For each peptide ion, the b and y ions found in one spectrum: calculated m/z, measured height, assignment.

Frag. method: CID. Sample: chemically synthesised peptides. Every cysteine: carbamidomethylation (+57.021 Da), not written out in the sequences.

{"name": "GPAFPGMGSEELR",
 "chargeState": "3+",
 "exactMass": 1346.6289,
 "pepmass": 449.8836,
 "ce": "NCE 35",
 "peaks": {"144.605": [1, "y2++"], "155.081": [18, "b2"], "175.119": [7, "y1"], "209.126": [3, "y3++"], "226.119": [15, "b3"], "273.648": [3, "y4++"], "288.203": [14, "y2"], "317.164": [8, "y5++"], "345.674": [39, "y6++"], "373.187": [100, "b4"], "411.195": [14, "y7++"], "417.246": [16, "y3"], "439.705": [5, "y8++"], "470.240": [11, "b5"], "488.232": [39, "y9++"], "527.261": [30, "b6"], "546.288": [3, "y4"], "561.766": [10, "y10++"], "597.285": [13, "y11++"], "633.320": [4, "y5"], "645.811": [3, "y12++"], "658.302": [13, "b7"], "690.342": [9, "y6"], "715.323": [9, "b8"], "802.355": [1, "b9"], "821.382": [1, "y7"]}}

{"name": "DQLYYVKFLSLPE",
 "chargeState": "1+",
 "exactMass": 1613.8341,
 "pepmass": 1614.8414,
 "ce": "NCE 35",
 "peaks": {"520.240": [2, "b4"], "683.304": [5, "b5"], "705.382": [1, "y6"], "782.372": [19, "b6"], "833.477": [7, "y7"], "910.467": [2, "b7"], "932.545": [1, "y8"], "1057.535": [10, "b8"], "1095.609": [1, "y9"], "1170.619": [22, "b9"], "1257.651": [9, "b10"], "1258.672": [2, "y10"], "1370.735": [100, "b11"], "1371.756": [21, "y11"], "1467.788": [1, "b12"], "1499.814": [3, "y12"]}}

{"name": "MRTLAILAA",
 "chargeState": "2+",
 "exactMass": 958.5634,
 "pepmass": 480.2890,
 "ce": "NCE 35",
 "peaks": {"161.092": [4, "y2"], "274.176": [7, "y3"], "287.163": [1, "b5++"], "288.149": [1, "b2"], "387.260": [3, "y4"], "389.197": [1, "b3"], "400.247": [12, "b7++"], "414.769": [2, "y8++"], "435.765": [100, "b8++"], "458.297": [4, "y5"], "502.281": [1, "b4"], "571.381": [1, "y6"], "573.318": [2, "b5"], "672.429": [1, "y7"], "686.402": [17, "b6"], "799.486": [18, "b7"], "828.530": [1, "y8"], "870.523": [1, "b8"]}}

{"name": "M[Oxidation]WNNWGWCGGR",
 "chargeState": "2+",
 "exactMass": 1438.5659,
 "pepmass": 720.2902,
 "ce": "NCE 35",
 "peaks": {"232.140": [3, "y2"], "289.162": [12, "y3"], "318.140": [2, "y5++"], "334.122": [12, "b2"], "448.165": [5, "b3"], "449.193": [46, "y4"], "496.711": [1, "y8++"], "553.733": [2, "y9++"], "562.208": [11, "b4"], "635.272": [32, "y5"], "692.293": [100, "y6"], "748.287": [30, "b5"], "805.309": [8, "b6"], "878.373": [30, "y7"], "991.388": [12, "b7"], "992.416": [28, "y8"], "1106.458": [24, "y9"], "1151.419": [1, "b8"], "1208.440": [1, "b9"], "1265.462": [8, "b10"], "1292.538": [1, "y10"]}}

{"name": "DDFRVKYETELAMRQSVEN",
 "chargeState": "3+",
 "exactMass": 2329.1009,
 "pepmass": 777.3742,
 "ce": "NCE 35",
 "peaks": {"231.061": [1, "b2"], "262.103": [4, "y2"], "317.153": [1, "b5++"], "361.172": [2, "y3"], "378.130": [1, "b3"], "381.201": [1, "b6++"], "432.206": [1, "y7++"], "448.204": [2, "y4"], "462.732": [1, "b7++"], "524.266": [3, "y9++"], "527.254": [5, "b8++"], "534.231": [5, "b4"], "576.262": [5, "y5"], "577.777": [4, "b9++"], "588.788": [2, "y10++"], "633.299": [15, "b5"], "639.311": [4, "y11++"], "642.299": [11, "b10++"], "698.841": [25, "b11++"], "703.833": [5, "y12++"], "732.363": [13, "y6"], "734.359": [46, "b12++"], "761.394": [12, "b6"], "785.364": [2, "y13++"], "799.880": [5, "b13++"], "849.412": [4, "y14++"], "863.404": [18, "y7"], "877.930": [22, "b14++"], "898.946": [3, "y15++"], "924.457": [7, "b7"], "934.441": [23, "y8"], "941.959": [21, "b15++"], "976.997": [20, "y16++"], "985.475": [35, "b16++"], "1035.010": [100, "b17++"], "1047.525": [9, "y9"], "1050.531": [4, "y17++"], "1053.500": [4, "b8"], "1099.531": [71, "b18++"], "1154.548": [2, "b9"], "1176.568": [2, "y10"], "1277.615": [2, "y11"], "1283.590": [1, "b10"], "1396.674": [1, "b11"], "1406.658": [1, "y12"], "1467.711": [1, "b12"], "1569.721": [1, "y13"], "1697.816": [1, "y14"]}}